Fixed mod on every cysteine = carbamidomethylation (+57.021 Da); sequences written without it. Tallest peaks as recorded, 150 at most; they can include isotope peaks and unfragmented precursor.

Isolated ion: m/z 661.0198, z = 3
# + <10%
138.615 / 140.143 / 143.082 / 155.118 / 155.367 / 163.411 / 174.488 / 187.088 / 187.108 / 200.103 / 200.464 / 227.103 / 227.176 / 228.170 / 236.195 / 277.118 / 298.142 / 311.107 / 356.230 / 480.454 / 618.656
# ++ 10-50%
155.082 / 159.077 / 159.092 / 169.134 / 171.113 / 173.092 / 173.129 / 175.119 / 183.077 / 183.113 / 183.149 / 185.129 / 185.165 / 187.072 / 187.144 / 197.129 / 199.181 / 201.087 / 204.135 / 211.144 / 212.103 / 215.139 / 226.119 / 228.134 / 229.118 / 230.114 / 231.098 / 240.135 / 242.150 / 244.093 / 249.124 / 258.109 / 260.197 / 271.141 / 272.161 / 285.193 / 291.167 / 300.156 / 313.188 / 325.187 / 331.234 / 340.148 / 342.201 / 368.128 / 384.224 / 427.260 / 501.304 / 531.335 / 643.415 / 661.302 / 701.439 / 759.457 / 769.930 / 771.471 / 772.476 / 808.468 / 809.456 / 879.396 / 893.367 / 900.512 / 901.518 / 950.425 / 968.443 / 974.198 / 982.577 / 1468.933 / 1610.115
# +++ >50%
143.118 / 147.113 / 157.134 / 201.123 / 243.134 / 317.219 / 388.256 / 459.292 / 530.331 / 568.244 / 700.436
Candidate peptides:
1) ISGYM[+15.9949]LESALEAGLAAAGLK, confident
Calculated monoisotopic mass: 1980.0238 Da; Matched intensity: 44%; Bond coverage: 13 of 19; Taxon: Vibrio anguillarum; Residues whose order the peaks leave open: I1-S2, G3-M5, L6-A9
Labelled peaks: 700.436 [y8], 530.331 [y6], 147.113 [y1], 459.292 [y5], 317.219 [y3], 388.256 [y4], 568.244 [b5], 201.123 [b2], 173.129 [a2], 771.471 [y9], 701.439 [y8 isotope], 772.476 [y9 isotope], 242.150 [int AGL], 258.109 [int EAG], 531.335 [y6 isotope], 968.443 [b9], 240.135 [b3-H2O], 271.141 [int AAAG], 313.188 [int AGLA], 643.415 [y7], 183.113 [b2-H2O], 900.512 [y10], 950.425 [b9-H2O], 879.396 [b8-H2O], 368.128 [int GYM[+15.9949]], 260.197 [y2], 272.161 [int SAL], 200.103 [int AAG]

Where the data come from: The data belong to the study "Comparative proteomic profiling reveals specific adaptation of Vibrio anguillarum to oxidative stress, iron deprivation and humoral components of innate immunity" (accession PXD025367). Species: Vibrio anguillarum. Proteolysis: trypsin. Run on Q Exactive, fragmented with HCD.